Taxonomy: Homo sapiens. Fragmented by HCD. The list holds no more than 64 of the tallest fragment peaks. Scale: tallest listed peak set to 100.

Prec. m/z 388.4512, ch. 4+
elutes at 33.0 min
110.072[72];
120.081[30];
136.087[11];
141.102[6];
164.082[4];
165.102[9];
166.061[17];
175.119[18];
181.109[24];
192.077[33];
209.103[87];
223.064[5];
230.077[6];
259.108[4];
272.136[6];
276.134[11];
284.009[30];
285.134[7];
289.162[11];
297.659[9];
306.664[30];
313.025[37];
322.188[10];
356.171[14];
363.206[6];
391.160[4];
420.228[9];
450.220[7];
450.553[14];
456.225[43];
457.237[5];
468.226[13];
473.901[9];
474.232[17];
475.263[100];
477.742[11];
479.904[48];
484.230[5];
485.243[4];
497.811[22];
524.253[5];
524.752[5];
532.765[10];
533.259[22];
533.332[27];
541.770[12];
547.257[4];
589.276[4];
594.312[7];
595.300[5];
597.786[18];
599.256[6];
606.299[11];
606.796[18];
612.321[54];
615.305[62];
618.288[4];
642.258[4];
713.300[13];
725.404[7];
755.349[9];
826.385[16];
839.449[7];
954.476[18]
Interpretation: IAHFQDNLHSVNR
Estimated probability: 0.99
Modifications: none; Elemental formula: C67H103N23O20; Monoisotopic mass: 1549.7750 Da; From protein: Mediator of RNA polymerase II transcription subunit 27 (MED27, Q6P2C8); Position in protein: 53-65; Residues the ladder does not order: S10-V11
Ions assigned:
imm. H: 110.07
imm. F: 120.08
y1: 175.12
int. AH-CO: 181.11
int. AH: 209.10
int. DN: 230.08
y2-NH3: 272.14
int. FQ: 276.13
int. HF: 285.13
y2: 289.16
y5-H2O^2+: 297.66
y5^2+: 306.66
b3: 322.19
int. AHF: 356.17
y6^2+: 363.21
int. FQD: 391.16
y7^2+: 420.23
y11^3+: 456.23
y4: 475.26
y8^2+: 477.74
y12^3+: 479.90
int. AHFQ: 484.23
y9-H2O^2+: 532.77
y9-NH3^2+: 533.26
y9^2+: 541.77
y5-H2O: 594.31
y5-NH3: 595.30
y10-H2O^2+: 606.30
y10-NH3^2+: 606.80
y5: 612.32
y10^2+: 615.31
y6: 725.40
b7: 826.39
y7: 839.45
y8: 954.48